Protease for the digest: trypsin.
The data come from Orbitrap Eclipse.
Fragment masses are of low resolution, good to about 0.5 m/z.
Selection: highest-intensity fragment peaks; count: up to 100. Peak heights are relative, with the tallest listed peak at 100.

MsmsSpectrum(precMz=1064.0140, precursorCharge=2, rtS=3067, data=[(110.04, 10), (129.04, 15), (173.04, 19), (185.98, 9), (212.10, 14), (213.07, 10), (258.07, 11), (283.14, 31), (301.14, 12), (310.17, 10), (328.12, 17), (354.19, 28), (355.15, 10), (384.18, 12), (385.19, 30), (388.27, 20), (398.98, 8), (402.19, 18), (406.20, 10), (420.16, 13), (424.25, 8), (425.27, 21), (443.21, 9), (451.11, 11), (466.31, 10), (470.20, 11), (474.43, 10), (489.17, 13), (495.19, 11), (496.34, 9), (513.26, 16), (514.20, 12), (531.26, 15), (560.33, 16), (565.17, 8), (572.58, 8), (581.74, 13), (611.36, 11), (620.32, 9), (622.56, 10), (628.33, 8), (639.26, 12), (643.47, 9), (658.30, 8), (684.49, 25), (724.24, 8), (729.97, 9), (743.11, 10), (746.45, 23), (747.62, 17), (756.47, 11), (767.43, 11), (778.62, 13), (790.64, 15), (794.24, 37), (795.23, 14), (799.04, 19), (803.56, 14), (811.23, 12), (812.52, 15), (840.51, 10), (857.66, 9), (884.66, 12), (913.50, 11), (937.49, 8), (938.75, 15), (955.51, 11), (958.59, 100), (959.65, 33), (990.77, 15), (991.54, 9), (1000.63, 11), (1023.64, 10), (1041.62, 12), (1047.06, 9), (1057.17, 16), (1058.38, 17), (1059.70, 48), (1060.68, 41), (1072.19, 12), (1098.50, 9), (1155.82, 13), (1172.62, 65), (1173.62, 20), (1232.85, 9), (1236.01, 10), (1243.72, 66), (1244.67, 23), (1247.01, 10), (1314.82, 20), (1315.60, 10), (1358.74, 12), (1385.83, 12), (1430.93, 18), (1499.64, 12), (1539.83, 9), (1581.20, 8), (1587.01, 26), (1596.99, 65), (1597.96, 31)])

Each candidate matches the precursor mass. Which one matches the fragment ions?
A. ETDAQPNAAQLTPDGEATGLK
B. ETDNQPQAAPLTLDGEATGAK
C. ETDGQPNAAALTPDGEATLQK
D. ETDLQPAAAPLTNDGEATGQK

C
Matches (b and y ions) = 5 for A, 8 for B, 19 for C and 1 for D.

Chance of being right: 99%
Identified fragments:
mz,ion
388.27,y3 +LQK
560.33,y5 +AT
746.45,y7 +GE
958.59,y9 +PD
1059.70,y10 +T
1172.62,y11 +L
1243.72,y12 +A
622.56,y12++
1314.82,y13 +A
1385.83,y14 +A
1596.99,y16 +PN
799.04,y16++
531.26,b5
628.33,b6 +P
955.51,b10
1041.62,y10-H2O
328.12,b3-H2O
385.19,b4-H2O
513.26,b5-H2O
611.36,b6-NH3
724.24,b7-H2O
937.49,b10-H2O
959.65,y9 M+1
1060.68,y10 M+1
1173.62,y11 M+1
1244.67,y12 M+1
1597.96,y16 M+1